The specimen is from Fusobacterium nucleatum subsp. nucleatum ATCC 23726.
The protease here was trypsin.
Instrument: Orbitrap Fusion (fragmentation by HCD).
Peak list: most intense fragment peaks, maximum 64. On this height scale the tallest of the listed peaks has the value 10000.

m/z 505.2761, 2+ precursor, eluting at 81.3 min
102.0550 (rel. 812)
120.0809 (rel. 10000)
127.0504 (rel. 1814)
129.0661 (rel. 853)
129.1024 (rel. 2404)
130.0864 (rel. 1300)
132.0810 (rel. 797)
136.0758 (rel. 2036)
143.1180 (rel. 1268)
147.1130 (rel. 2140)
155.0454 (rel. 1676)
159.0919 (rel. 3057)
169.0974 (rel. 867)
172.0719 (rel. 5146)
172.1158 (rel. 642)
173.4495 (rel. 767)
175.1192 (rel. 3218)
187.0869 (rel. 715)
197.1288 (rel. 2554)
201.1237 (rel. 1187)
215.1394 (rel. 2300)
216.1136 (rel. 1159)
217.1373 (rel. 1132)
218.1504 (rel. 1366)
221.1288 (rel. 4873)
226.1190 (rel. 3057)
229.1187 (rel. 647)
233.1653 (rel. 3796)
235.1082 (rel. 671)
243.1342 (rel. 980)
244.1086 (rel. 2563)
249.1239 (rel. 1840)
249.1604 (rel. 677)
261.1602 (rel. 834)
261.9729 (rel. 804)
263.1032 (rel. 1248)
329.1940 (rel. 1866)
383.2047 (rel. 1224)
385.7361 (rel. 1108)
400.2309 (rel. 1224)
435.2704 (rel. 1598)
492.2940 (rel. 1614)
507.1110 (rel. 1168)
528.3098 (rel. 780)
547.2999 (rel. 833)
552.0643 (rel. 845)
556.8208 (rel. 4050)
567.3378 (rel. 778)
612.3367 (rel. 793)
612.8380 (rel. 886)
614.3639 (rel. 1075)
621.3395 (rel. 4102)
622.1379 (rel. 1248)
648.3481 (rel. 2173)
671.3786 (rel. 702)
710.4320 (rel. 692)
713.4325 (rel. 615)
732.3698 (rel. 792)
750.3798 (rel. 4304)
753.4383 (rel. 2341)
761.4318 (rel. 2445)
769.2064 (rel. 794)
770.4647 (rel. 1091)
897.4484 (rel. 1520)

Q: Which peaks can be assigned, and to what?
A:
y1 175.1192
y3 400.2309
y4 547.2999
y5 648.3481
y6 761.4318
b2 249.1239
y3-17 383.2047
a2 221.1288
immonium F 120.0809

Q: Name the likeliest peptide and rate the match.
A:
1. TFITFPQR (confidence 0.99)

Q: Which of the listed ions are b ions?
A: b2.

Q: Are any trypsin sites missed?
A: None.